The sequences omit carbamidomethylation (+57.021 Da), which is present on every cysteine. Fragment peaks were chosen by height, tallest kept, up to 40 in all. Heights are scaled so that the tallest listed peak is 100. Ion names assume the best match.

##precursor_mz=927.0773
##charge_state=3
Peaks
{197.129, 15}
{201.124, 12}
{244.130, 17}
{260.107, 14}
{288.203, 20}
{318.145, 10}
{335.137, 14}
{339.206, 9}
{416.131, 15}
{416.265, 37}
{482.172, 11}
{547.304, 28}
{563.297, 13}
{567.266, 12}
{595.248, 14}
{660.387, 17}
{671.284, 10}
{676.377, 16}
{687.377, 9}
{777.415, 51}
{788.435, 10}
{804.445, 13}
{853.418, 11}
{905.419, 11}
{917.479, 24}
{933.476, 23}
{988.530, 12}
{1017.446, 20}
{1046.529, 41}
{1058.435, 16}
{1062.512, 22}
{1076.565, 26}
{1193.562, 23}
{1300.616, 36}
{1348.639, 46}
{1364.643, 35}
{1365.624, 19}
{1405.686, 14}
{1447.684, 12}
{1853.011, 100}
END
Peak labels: 288.203 [y2 +LR], 416.265 [y3 +Q], 547.304 [y4 +M], 660.387 [y5 +L], 788.435 [y6 +Q], 917.479 [y7 +E], 1046.529 [y8 +E], 1348.639 [y11 +GNM], 1447.684 [y12 +V], 335.137 [b3 +YGN], 482.172 [b4 +M[+15.9949]], 595.248 [b5 +L]
Top hit: YGNM[+15.9949]LNGYQM[+15.9949]QVGNMEEQLMQLR (70%) / YGNM[+15.9949]LNGYQMQVGNM[+15.9949]EEQLMQLR (20%)
Protein's organism: Danio rerio

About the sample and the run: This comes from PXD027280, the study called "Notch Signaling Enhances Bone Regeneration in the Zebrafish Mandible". Source species: Danio rerio. The study asks how Notch signaling affects bone regeneration after mandibular injury in zebrafish, using pharmacological Notch inhibition and conditional transgenic Notch stimulation. Proteomics of the regenerating mandible tissue was used to examine how Notch shapes the metabolic landscape of the callus. Homogenized mandible tissue protein (200 µg) digested by FASP with LysC and trypsin, C18 desalted; nanoUPLC 180 min reversed-phase gradient on Q Exactive HF, positive ESI, Top15 data-dependent HCD. Peptides were generated by digestion with trypsin. Measured on Q Exactive HF. Where isotope peaks gave a fragment's charge, it was converted to its singly charged m/z.